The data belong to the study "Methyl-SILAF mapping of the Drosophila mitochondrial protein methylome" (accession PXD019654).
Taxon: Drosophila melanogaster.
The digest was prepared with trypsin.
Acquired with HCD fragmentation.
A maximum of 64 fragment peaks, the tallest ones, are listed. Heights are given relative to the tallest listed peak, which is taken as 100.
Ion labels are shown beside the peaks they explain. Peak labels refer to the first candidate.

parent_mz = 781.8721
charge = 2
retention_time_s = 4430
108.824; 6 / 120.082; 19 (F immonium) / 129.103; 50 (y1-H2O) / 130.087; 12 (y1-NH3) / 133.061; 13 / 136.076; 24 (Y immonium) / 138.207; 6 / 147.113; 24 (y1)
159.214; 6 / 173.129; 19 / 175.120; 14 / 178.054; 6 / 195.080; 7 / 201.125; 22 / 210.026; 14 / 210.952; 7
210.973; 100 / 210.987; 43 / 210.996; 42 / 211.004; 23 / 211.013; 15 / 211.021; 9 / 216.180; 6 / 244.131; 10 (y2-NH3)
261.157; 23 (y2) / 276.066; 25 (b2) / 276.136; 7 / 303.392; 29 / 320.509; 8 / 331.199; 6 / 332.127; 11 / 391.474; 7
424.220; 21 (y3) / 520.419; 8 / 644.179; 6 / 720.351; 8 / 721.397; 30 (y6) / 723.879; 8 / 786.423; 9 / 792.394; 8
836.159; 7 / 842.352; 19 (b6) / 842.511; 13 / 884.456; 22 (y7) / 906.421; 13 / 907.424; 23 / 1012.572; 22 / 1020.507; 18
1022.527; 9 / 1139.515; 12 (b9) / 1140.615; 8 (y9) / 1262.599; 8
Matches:
* DC[Carbamidomethyl]FQKYPTVYNK, 99%
Elemental formula: C71H103N17O21S; Error: +3.9 ppm; Share of listed intensity explained: 34%; Bonds covered: 7 of 11; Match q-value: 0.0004; Source protein: GEO12235p1 (Mia40, Q9VAA6); Protein's organism: Drosophila melanogaster; Precursor neutral mass: 1561.730 Da; Order not shown by the fragments: D1-C2, Q4-K5, P7-V9